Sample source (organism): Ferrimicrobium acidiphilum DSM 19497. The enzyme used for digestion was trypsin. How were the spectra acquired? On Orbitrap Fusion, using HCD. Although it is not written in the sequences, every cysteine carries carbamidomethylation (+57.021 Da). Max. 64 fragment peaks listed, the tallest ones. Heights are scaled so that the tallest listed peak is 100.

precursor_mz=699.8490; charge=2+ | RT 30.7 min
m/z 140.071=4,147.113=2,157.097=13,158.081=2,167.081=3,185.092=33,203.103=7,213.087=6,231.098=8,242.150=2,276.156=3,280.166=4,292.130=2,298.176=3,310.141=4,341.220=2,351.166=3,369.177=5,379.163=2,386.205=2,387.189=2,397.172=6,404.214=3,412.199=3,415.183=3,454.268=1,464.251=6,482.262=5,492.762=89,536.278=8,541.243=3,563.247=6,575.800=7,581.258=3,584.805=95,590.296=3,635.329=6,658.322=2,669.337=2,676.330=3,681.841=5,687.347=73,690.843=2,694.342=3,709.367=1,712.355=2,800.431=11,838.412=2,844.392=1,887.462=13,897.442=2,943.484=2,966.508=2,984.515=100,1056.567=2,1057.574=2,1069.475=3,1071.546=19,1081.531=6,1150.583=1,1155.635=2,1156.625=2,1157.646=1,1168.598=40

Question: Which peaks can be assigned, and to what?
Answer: 147.113: y1, 276.156: y2, 404.214: y3, 590.296: y4, 687.347: y5, 800.431: y6, 887.462: y7, 984.515: y8, 492.762: y8²⁺, 1071.546: y9, 536.278: y9²⁺, 1168.598: y10, 584.805: y10²⁺, 635.329: y11²⁺, 231.098: b2, 415.183: b4, 712.355: b7, 386.205: y3-H2O, 387.189: y3-NH3, 669.337: y5-H2O, 966.508: y8-H2O, 1150.583: y10-H2O, 575.800: y10-H2O²⁺, 213.087: b2-H2O, 310.141: b3-H2O, 397.172: b4-H2O, 581.258: b6-H2O, 694.342: b7-H2O, 203.103: a2, 690.843: precursor-H2O²⁺, 157.097: internal PS-CO, 167.081: internal PS-H2O, 185.092: internal PS, 280.166: internal PSL-H2O, 298.176: internal PSL, 369.177: internal PSPS, 412.199: internal PWQ, 482.262: internal PSPSL, 541.243: internal PWQE, 709.367: internal PSLPWQ

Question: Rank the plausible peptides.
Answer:
#1 ETPSPSLPWQEK, confident, 99%
Probable co-eluting peptide: IQVIADEVGPSLR [z=2] - 242.150: b2, 341.220: b3, 943.484: y9, 1056.567: y10, 1155.635: y11